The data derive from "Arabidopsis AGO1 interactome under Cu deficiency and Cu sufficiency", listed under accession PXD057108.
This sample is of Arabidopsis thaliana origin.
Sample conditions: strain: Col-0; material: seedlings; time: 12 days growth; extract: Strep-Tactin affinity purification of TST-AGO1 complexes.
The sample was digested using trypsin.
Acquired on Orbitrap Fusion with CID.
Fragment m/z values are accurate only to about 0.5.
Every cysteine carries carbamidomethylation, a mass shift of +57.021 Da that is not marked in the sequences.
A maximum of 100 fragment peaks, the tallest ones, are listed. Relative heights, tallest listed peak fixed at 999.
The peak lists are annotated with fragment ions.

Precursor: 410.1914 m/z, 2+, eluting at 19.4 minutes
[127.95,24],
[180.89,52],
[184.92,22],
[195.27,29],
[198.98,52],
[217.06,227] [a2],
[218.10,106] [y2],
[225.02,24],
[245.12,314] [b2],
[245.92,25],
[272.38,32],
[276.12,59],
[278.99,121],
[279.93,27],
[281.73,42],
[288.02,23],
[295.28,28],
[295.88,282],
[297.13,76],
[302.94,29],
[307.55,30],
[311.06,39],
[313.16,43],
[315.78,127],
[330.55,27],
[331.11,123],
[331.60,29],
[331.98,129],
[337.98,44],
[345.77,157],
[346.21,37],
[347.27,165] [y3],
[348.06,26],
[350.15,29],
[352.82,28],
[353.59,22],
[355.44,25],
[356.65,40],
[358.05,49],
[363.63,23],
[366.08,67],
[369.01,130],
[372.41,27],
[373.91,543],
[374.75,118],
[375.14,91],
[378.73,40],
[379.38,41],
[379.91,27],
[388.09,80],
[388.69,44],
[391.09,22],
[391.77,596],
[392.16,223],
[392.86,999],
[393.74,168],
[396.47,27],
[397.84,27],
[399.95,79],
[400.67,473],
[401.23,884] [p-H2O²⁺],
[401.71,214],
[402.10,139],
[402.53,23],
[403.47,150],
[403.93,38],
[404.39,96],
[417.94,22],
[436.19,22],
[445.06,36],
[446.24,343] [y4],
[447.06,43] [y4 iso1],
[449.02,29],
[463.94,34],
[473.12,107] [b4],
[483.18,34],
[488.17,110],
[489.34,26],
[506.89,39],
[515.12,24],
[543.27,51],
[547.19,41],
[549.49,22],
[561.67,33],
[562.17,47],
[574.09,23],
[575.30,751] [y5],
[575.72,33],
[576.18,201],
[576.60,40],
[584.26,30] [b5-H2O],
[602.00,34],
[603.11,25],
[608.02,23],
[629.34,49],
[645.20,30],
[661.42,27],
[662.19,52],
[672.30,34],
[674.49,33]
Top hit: DEEVEAK 90%
PTMs: none
Precursor mass error: +3.0 ppm
Share of listed intensity explained: 28%
Backbone bonds with an ion: 4 of 6
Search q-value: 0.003
Observed mass: 818.368 Da